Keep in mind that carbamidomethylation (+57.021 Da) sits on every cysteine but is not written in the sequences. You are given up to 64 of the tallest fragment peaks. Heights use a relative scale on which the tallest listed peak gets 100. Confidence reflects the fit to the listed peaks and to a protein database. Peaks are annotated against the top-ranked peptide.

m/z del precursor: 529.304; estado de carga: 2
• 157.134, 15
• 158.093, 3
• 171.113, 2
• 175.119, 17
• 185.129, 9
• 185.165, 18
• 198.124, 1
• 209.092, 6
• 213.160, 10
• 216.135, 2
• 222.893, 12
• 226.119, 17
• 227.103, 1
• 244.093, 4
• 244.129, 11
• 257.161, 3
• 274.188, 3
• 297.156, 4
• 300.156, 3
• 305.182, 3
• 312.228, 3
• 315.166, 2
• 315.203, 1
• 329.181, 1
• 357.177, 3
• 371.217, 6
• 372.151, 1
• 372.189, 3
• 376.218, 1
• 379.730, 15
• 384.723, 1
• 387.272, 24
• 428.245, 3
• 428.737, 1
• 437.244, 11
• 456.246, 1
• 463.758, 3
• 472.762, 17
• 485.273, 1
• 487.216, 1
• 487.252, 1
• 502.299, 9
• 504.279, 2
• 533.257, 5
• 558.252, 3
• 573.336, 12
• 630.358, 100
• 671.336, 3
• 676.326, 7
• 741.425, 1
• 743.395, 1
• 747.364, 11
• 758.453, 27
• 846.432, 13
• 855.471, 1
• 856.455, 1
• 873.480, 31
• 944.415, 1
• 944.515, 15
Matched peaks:
157.134	a2
158.093	y1-NH3
175.119	y1
185.129	b2
216.135	internal DK-CO
244.093	internal GAD
244.129	internal DK
257.161	y2-NH3
274.188	y2
300.156	b3
315.166	internal ADK
357.177	internal GADI
371.217	y7-NH3(2+)
372.189	internal ADKG
379.730	y7(2+)
387.272	y3
437.244	y8(2+)
463.758	y9-H2O(2+)
472.762	y9(2+)
485.273	b5
502.299	y4
573.336	y5
630.358	y6
671.336	b7
741.425	y7-NH3
758.453	y7
855.471	y8-H2O
856.455	y8-NH3
873.480	y8
944.515	y9
Ranking:
* IADKGADIVR	99%
Modifications: none; Monoisotopic mass: 1056.5928 Da; Matched intensity: 73%; Bond coverage: 9 of 9; Protein match: 4-hydroxy-3-methylbut-2-en-1-yl diphosphate synthase (ferredoxin), chloroplastic (KK1_038311, A0A151RCK5); Protein positions: 126-135; Species: Cajanus cajan; Precursor neutral mass: 1056.593 Da; Stretches of unproven order: none
Another precursor seems to contribute: IVVAGDQATGK [z=2] - b2 213.160, y3 305.182, b3 312.228, y4 376.218, y5 504.279, y7 676.326, y8 747.364, y9 846.432

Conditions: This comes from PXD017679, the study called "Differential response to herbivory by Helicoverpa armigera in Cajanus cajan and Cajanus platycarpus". The sample originates from Cajanus cajan. Leaf proteomes of pod borer susceptible Cajanus cajan and resistant wild relative Cajanus platycarpus are compared after Helicoverpa armigera herbivory. The design likely includes control and herbivore-fed leaves at time points such as 96 h. Recorded for this sample: material: leaf. Cleavage enzyme: trypsin. Tandem mass spectra were obtained on Q Exactive HF.